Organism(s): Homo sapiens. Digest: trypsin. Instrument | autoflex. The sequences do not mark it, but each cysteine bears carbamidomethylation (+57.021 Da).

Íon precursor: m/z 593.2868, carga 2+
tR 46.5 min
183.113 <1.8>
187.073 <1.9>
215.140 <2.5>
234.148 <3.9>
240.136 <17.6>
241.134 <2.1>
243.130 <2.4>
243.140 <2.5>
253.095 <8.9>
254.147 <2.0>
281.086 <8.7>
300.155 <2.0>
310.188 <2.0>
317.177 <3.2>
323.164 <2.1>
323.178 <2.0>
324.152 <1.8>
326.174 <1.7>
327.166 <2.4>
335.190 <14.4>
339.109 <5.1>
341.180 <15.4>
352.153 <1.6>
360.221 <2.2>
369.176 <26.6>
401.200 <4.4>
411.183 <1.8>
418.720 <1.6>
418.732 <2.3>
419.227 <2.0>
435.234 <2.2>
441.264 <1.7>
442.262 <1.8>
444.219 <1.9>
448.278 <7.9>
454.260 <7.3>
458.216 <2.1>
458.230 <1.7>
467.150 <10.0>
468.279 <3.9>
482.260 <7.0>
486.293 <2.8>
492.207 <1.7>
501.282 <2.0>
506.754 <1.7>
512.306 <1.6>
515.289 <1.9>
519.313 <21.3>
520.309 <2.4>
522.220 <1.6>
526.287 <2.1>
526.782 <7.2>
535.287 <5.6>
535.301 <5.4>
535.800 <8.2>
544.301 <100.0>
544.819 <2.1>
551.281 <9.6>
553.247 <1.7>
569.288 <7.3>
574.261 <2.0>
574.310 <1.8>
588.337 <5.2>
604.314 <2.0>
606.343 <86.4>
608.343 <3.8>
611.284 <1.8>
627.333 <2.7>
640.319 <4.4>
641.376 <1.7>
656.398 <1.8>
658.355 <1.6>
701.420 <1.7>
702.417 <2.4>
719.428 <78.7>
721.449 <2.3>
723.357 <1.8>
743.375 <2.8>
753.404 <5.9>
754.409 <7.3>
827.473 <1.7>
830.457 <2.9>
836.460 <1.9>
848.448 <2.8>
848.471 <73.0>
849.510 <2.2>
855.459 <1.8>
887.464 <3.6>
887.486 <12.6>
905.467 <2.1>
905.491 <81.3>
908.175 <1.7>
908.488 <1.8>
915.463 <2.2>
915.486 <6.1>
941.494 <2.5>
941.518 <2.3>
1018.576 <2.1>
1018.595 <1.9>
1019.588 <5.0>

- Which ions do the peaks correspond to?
  234.148 [y2 +SK]; 335.190 [y3 +T]; 448.278 [y4 +L]; 519.313 [y5 +A]; 606.343 [y6 +S]; 719.428 [y7 +I]; 360.221 [y7++]; 848.471 [y8 +E]; 905.491 [y9 +G]; 1018.576 [y10 +L]; 281.086 [b2 +S(ph)L]; 467.150 [b4 +GE]; 317.177 [y3-H2O]; 588.337 [y6-H2O]; 701.420 [y7-H2O]; 830.457 [y8-H2O]; 887.486 [y9-H2O]; 501.282 [y10-NH3++]; 183.113 [b2-H3PO4]; 240.136 [b3-H3PO4]; 369.176 [b4-H3PO4]; 482.260 [b5-H3PO4]; 569.288 [b6-H3PO4]; 640.319 [b7-H3PO4]; 753.404 [b8-H3PO4]; 941.494 [b10-H3PO4]; 253.095 [a2]; 544.301 [p-H3PO4++]; 187.073 [internal GE]; 215.140 [internal LT]; 300.155 [internal LGE]; 401.200 [internal EISA]

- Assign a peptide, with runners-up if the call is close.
  S(ph)LGEISALTSK (99%)